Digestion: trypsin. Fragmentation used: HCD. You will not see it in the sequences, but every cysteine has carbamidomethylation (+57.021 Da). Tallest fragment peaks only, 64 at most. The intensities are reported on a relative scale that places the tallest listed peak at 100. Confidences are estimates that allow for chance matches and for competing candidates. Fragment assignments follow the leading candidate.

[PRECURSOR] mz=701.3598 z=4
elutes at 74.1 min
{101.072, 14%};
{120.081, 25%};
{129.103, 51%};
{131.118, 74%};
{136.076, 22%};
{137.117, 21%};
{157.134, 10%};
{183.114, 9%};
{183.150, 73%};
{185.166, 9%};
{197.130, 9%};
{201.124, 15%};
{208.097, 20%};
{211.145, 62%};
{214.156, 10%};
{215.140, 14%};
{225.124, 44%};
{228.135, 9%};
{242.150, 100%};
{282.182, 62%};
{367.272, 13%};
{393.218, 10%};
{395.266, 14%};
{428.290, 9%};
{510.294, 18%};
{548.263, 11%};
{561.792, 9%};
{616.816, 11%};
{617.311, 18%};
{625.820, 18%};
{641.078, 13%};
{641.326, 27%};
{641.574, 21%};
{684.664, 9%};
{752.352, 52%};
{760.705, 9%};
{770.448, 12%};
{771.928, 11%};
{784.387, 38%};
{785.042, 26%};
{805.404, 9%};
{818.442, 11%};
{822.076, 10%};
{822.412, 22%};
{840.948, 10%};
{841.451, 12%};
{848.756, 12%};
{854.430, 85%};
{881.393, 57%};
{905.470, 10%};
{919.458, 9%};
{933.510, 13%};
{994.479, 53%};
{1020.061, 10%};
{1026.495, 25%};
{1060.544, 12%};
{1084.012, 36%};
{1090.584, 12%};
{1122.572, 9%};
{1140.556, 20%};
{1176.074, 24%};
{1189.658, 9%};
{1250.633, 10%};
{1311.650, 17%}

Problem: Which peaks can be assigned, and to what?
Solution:
548.263: y(4)
752.352: y(6)
881.393: y(7)
994.479: y(8)
1122.572: y(9)
561.792: y(9)++
1250.633: y(10)
625.820: y(10)++
1026.495: y(18)++
684.664: y(18)+++
1084.012: y(19)++
1140.556: y(20)++
760.705: y(20)+++
1176.074: y(21)++
784.387: y(21)+++
822.076: y(22)+++
854.430: y(23)+++
641.078: y(23)++++
242.150: b(2)
616.816: y(10)-H2O++
617.311: y(10)-NH3++
225.124: b(2)-NH3
214.156: a(2)
183.150: int(PL-CO)
211.145: int(PL)
282.182: int(PLA)
395.266: int(PLAI)
510.294: int(PLAID)
101.072: imm. Q
120.081: imm. F
641.326: y(23)++++ iso1
641.574: y(23)++++ iso2
822.412: y(22)+++ iso1

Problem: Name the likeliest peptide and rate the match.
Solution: IQPLAIDGGSKDEIDQKLEGFMNQR
Match confidence: 99%